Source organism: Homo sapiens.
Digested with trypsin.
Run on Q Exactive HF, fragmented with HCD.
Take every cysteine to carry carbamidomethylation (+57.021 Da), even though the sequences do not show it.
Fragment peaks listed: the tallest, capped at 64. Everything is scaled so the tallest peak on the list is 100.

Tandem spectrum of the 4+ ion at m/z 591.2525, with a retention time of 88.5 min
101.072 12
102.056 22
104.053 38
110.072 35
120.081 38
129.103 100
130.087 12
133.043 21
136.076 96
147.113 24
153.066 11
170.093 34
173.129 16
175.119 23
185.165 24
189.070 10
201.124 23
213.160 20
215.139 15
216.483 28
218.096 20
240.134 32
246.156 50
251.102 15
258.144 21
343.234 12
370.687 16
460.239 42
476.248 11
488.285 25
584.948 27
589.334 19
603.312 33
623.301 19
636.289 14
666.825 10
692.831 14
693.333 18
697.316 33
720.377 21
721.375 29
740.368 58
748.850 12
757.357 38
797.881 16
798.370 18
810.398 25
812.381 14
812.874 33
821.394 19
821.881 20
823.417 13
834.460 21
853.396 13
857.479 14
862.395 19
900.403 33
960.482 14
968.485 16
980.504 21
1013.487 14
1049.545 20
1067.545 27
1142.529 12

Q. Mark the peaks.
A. 147.113 (y1 +K) | 460.239 (y4 +PSE) | 623.301 (y5 +Y) | 823.417 (y7 +SI) | 960.482 (y8 +H) | 666.825 (y11^2+ +DEK) | 740.368 (y12^2+ +F) | 797.881 (y13^2+ +D) | 862.395 (y14^2+ +E) | 129.103 (y1-H2O) | 130.087 (y1-NH3) | 258.144 (y2-H2O) | 853.396 (y14-H2O^2+) | 218.096 (a2) | 102.056 (immonium E) | 104.053 (immonium M) | 110.072 (immonium H) | 120.081 (immonium F) | 136.076 (immonium Y)

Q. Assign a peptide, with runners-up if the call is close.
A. NMDDYEDFDEKHSIYPSEK
Posterior probability: 99%
Likely interfering peptide: KQELEEICHDLEAR [z=3] - 175.119 (y1) | 246.156 (y2) | 488.285 (y4) | 603.312 (y5) | 900.403 (y7) | 1013.487 (y8) | 1142.529 (y9)